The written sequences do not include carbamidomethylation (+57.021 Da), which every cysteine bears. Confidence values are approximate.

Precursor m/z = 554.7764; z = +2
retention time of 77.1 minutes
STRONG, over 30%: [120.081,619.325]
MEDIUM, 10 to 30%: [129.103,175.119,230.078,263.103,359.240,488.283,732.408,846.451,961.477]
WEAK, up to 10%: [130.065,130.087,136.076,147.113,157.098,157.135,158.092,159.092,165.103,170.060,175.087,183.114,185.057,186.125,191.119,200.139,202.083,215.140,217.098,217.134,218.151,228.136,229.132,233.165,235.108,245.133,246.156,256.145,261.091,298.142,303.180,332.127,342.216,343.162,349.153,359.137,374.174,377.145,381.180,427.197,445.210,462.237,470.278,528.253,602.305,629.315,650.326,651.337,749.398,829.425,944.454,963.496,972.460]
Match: FN(+0.98)NLMEIAR - 99%
Monoisotopic mass: 1107.5383 Da | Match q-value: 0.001 | Measured neutral mass: 1107.538 Da | Stretches of unproven order: none
Explained peaks: 175.119 (y1 +R), 246.156 (y2 +A), 359.240 (y3 +I), 488.283 (y4 +E), 619.325 (y5 +M), 732.408 (y6 +L), 846.451 (y7 +N), 961.477 (y8 +N(+0.98)), 263.103 (b2 +FN(+0.98)), 377.145 (b3 +N), 158.092 (y1-NH3), 229.132 (y2-NH3), 342.216 (y3-NH3), 829.425 (y7-NH3), 944.454 (y8-NH3), 359.137 (b3-H2O), 235.108 (a2), 349.153 (a3), 200.139 (int(NL-CO)), 202.083 (int(N(+0.98)N-CO)), 228.136 (int(NL)), 230.078 (int(N(+0.98)N)), 245.133 (int(LM)), 261.091 (int(ME)), 343.162 (int(N(+0.98)NL)), 374.174 (int(LME)), 445.210 (int(MEIA)), 120.081 (F immonium)

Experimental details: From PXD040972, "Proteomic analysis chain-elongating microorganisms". Protein digestion was performed with trypsin. Recorded with HCD fragmentation (instrument: Q Exactive).